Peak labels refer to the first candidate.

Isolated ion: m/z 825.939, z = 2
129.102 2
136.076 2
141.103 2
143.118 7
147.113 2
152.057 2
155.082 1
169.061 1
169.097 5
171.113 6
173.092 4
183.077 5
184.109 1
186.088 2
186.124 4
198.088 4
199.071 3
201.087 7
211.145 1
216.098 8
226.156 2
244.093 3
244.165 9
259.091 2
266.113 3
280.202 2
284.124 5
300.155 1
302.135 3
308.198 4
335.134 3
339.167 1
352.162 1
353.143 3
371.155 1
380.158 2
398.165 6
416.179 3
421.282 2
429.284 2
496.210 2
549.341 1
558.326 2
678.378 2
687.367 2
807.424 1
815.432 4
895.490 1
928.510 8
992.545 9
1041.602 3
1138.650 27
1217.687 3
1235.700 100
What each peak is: 129.102 [y1-H2O], 147.113 [y1], 173.092 [a2], 183.077 [b2-H2O], 198.088 [internal TN-H2O], 201.087 [b2], 211.145 [internal PI], 216.098 [internal TN], 226.156 [y2-H2O], 244.165 [y2], 259.091 [internal EE], 284.124 [b3-H2O], 302.135 [b3], 308.198 [internal PPI], 398.165 [b4-H2O], 416.179 [b4], 421.282 [internal PPII], 429.284 [y3], 496.210 [b5-NH3], 549.341 [internal PPIIQ], 558.326 [y4], 687.367 [y5], 815.432 [y6], 928.510 [y7], 1041.602 [y8], 1138.650 [y9], 1217.687 [y10-H2O], 1235.700 [y10]
Best match: EATNPPIIQEEK[Carbamidomethyl]PK (moderate)

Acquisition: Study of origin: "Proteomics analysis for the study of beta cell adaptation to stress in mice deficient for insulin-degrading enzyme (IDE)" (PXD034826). Sample source (organism): Mus musculus. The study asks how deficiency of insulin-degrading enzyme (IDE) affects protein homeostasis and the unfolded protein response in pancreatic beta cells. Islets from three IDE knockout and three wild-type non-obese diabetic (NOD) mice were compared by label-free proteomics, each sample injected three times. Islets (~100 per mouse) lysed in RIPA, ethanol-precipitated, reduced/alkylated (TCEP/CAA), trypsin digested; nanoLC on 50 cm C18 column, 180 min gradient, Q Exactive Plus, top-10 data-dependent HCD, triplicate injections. Sample conditions: strain: NOD; material: pancreatic islets. Enzyme: trypsin. Note that fragments of known charge are reported as if singly charged.